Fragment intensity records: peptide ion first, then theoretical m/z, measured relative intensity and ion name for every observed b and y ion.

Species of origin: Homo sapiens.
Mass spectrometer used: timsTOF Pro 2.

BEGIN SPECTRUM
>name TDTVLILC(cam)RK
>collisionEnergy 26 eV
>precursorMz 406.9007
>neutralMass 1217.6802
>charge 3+
Product m/z & intensity & Ion \\
318.130 & 3174 & b3 \\
345.210 & 1877 & y5++ \\
401.752 & 5527 & y6++ \\
451.286 & 4265 & y7++ \\
463.245 & 7715 & y3 \\
530.282 & 3345 & b5 \\
559.324 & 3311 & y9++ \\
576.329 & 10000 & y4 \\
689.413 & 8296 & y5 \\
802.497 & 6074 & y6 \\
901.565 & 2389 & y7 \\
END SPECTRUM

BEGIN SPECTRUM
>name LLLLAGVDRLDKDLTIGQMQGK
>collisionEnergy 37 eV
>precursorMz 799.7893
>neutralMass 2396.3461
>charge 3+
Product m/z & intensity & Ion \\
340.259 & 705 & b3 \\
453.344 & 6602 & b4 \\
463.233 & 5259 & y4 \\
648.313 & 10000 & y6 \\
680.471 & 7627 & b7 \\
711.919 & 4102 & b13++ \\
761.397 & 4487 & y7 \\
801.935 & 7759 & y14++ \\
818.985 & 6538 & b15++ \\
862.445 & 5835 & y8 \\
937.494 & 3845 & y17++ \\
951.599 & 4424 & b9 \\
973.012 & 6348 & y18++ \\
1029.554 & 6348 & y19++ \\
1086.096 & 2179 & y20++ \\
1090.556 & 4167 & y10 \\
1446.762 & 577 & y13 \\
END SPECTRUM

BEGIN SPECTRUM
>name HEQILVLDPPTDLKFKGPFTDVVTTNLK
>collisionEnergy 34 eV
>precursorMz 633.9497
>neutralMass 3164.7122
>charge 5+
Product m/z & intensity & Ion \\
260.197 & 3689 & y2 \\
267.109 & 3440 & b2 \\
374.240 & 1454 & y3 \\
395.167 & 6382 & b3 \\
475.287 & 2128 & y4 \\
508.251 & 9219 & b4 \\
576.335 & 5073 & y5 \\
617.838 & 3760 & y11++ \\
621.336 & 10000 & b5 \\
622.338 & 5142 & b11++ \\
675.404 & 2729 & y6 \\
710.396 & 3120 & y13++ \\
720.404 & 3120 & b6 \\
774.472 & 3474 & y7 \\
783.930 & 3760 & y14++ \\
833.488 & 1809 & b7 \\
847.977 & 2800 & y15++ \\
889.499 & 2446 & y8 \\
904.519 & 3865 & y16++ \\
948.515 & 4468 & b8 \\
990.547 & 2659 & y9 \\
1061.083 & 3049 & y19++ \\
1109.609 & 3901 & y20++ \\
1137.615 & 1241 & y10 \\
1167.123 & 2375 & y21++ \\
1234.668 & 3440 & y11 \\
1291.689 & 355 & y12 \\
END SPECTRUM

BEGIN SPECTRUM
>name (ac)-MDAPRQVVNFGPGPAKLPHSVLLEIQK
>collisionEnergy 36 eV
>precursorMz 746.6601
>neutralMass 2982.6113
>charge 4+
Product m/z & intensity & Ion \\
289.085 & 7065 & b2 \\
388.255 & 5322 & y3 \\
420.705 & 2289 & b7++ \\
470.239 & 4727 & b8++ \\
517.298 & 5620 & y4 \\
527.261 & 7017 & b9++ \\
600.795 & 5674 & b10++ \\
629.306 & 5571 & b11++ \\
630.382 & 4578 & y5 \\
741.335 & 3682 & b6 \\
743.466 & 3979 & y6 \\
786.977 & 5522 & y14++ \\
815.488 & 10000 & y15++ \\
840.403 & 9751 & b7 \\
842.535 & 2339 & y7 \\
854.435 & 2289 & b16++ \\
864.014 & 3831 & y16++ \\
892.525 & 5820 & y17++ \\
910.977 & 3533 & b17++ \\
929.567 & 1094 & y8 \\
939.472 & 2637 & b8 \\
959.504 & 2537 & b18++ \\
966.059 & 3682 & y18++ \\
1023.081 & 6167 & y19++ \\
1028.033 & 6367 & b19++ \\
1053.515 & 5620 & b9 \\
1072.615 & 2737 & y20++ \\
1163.678 & 4626 & y10 \\
1200.583 & 3135 & b10 \\
1257.604 & 7163 & b11 \\
1276.762 & 3333 & y11 \\
END SPECTRUM

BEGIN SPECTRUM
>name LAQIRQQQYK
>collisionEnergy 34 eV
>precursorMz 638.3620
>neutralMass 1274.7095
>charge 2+
Product m/z & intensity & Ion \\
310.176 & 5747 & y2 \\
313.187 & 8584 & b3 \\
426.271 & 9150 & b4 \\
438.235 & 8511 & y3 \\
566.293 & 5391 & y4 \\
582.372 & 5249 & b5 \\
694.352 & 6807 & y5 \\
710.431 & 6099 & b6 \\
838.489 & 8438 & b7 \\
850.453 & 5815 & y6 \\
963.537 & 9785 & y7 \\
966.548 & 10000 & b8 \\
1091.596 & 7520 & y8 \\
1129.611 & 7661 & b9 \\
1162.633 & 1844 & y9 \\
END SPECTRUM